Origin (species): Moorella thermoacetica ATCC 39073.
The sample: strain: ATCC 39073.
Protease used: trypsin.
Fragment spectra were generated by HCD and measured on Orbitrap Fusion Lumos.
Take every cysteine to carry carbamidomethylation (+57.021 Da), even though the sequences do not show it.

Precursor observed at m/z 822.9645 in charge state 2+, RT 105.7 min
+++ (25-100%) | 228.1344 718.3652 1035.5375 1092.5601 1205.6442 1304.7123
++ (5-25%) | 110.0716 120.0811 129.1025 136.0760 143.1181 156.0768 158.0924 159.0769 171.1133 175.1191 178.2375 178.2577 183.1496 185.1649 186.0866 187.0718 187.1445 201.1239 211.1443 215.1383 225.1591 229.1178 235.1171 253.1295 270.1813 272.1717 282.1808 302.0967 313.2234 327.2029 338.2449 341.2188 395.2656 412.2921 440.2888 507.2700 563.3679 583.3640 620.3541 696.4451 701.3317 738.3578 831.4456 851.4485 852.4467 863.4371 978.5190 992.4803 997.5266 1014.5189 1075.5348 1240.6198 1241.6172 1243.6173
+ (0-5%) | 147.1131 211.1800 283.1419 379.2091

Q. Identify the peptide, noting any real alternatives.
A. GIGLVIGGFIPNAFNR
Chance of being right: 99%

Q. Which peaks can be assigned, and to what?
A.
175.1191,y1
507.2700,y4
718.3652,y6
831.4456,y7
978.5190,y8
1035.5375,y9
1092.5601,y10
1205.6442,y11
1304.7123,y12
171.1133,b2
228.1344,b3
341.2188,b4
440.2888,b5
158.0924,y1-NH3
701.3317,y6-NH3
1075.5348,y10-NH3
143.1181,a2
313.2234,a4
412.2921,a5
183.1496,int IP-CO
186.0866,int NA
211.1443,int IP
270.1813,int GLV
283.1419,int PNA
327.2029,int VIGG
120.0811,immonium F

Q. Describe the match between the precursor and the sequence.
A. A theoretical m/z of 822.9647 puts the error at -0.2 ppm.